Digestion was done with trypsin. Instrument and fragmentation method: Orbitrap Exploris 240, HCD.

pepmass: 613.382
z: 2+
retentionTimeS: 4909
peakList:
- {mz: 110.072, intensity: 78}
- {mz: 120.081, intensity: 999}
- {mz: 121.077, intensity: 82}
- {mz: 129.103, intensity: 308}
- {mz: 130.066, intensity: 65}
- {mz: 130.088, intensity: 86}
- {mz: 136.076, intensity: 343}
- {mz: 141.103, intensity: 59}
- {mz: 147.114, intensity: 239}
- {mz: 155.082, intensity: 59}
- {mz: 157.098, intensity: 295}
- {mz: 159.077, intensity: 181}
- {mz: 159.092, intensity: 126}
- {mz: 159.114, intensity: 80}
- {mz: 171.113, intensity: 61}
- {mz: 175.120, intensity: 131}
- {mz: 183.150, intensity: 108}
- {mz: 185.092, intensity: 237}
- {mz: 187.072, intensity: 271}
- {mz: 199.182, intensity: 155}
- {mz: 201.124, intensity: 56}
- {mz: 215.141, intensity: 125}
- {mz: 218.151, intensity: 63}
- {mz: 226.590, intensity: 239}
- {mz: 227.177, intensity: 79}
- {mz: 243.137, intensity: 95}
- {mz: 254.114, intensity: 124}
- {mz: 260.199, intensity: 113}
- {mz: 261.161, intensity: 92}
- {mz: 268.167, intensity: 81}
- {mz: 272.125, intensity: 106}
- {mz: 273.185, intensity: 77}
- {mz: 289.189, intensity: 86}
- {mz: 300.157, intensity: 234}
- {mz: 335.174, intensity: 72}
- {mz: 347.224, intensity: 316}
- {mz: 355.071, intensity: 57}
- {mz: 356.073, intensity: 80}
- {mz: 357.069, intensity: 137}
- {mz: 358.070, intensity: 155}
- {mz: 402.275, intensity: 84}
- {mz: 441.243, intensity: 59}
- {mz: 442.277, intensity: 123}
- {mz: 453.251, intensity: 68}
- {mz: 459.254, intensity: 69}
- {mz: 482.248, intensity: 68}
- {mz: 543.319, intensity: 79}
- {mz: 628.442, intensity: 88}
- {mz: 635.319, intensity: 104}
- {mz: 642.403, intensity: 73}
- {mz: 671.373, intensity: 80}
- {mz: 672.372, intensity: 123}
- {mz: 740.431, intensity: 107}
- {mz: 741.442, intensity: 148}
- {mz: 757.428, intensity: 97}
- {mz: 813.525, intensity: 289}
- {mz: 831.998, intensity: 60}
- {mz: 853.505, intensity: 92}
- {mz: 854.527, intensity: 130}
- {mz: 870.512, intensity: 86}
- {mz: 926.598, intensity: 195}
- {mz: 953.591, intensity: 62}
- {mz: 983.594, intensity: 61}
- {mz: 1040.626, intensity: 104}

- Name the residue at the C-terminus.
  Lysine, i.e. K.

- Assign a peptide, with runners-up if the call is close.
  DALLNALLLAAK [0.99]

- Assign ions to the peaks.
  147.11 (y1 +K) | 218.15 (y2 +A) | 289.19 (y3 +A) | 402.28 (y4 +L) | 628.44 (y6 +LL) | 813.53 (y8 +NA) | 187.07 (b2 +DA) | 300.16 (b3 +L) | 129.10 (y1-H2O) | 130.09 (y1-NH3) | 201.12 (y2-NH3) | 159.08 (a2)

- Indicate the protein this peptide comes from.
  ARM repeat superfamily protein (At1g12930, F4HNZ9), residues 82 to 93 (shared; other genes: 4).

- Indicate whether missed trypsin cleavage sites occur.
  Missed cleavages: none.

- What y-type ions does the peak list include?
  y1, y2, y3, y4, y6 and y8.